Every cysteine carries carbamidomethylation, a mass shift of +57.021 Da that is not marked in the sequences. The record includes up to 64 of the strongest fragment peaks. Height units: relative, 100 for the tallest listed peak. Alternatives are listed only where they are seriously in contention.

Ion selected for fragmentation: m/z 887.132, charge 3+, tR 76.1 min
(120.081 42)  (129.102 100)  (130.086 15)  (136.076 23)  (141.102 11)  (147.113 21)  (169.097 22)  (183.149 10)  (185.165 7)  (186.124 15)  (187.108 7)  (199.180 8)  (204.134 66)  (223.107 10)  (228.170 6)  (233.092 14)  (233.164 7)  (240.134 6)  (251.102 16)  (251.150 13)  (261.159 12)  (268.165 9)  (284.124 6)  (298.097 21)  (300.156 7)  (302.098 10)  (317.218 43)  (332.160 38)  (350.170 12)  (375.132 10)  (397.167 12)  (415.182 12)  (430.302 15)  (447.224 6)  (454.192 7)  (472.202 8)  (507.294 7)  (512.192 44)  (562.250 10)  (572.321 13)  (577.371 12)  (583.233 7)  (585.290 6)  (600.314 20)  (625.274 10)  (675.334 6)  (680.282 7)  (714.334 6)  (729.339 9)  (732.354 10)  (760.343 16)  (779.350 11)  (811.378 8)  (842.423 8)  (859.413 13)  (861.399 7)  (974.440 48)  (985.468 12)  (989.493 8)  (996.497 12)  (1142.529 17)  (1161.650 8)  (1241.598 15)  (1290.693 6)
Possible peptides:
* YSVIHCVDPAVKEGLDADIFIIGK - 99%
PTMs: only the fixed ones | Monoisotopic mass: 2658.3727 Da | Intensity explained: 83% | Neutral mass: 2658.374 Da | Residues whose order the peaks leave open: Y1-S2, I4-H5, P9-A10, G14-D18
Marked peaks: 147.113 -> y1; 204.134 -> y2; 317.218 -> y3; 430.302 -> y4; 577.371 -> y5; 1161.650 -> y11; 1290.693 -> y12; 251.102 -> b2; 350.170 -> b3; 600.314 -> b5; 760.343 -> b6; 859.413 -> b7; 974.440 -> b8; 1142.529 -> b10; 1241.598 -> b11; 985.468 -> b18^2+; 129.102 -> y1-H2O; 130.086 -> y1-NH3; 186.124 -> y2-H2O; 187.108 -> y2-NH3; 572.321 -> y11-H2O^2+; 233.092 -> b2-H2O; 332.160 -> b3-H2O; 223.107 -> a2; 732.354 -> a6; 141.102 -> PA-CO internal; 169.097 -> PA internal; 228.170 -> VK internal; 233.164 -> IF-CO internal; 251.150 -> IH internal; 261.159 -> IF internal; 268.165 -> PAV internal; 284.124 -> DPA internal; 298.097 -> HC internal; 300.156 -> EGL internal; 302.098 -> DAD internal; 375.132 -> CVD internal; 397.167 -> HCV internal; 415.182 -> EGLD internal; 447.224 -> ADIF internal; 512.192 -> HCVD internal; 120.081 -> immonium F; 136.076 -> immonium Y

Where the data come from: The analysed material came from Treponema denticola ATCC 35405. Experimental condition: strain: ATCC 35405. Cleaved with trypsin. Acquisition instrument: Q Exactive.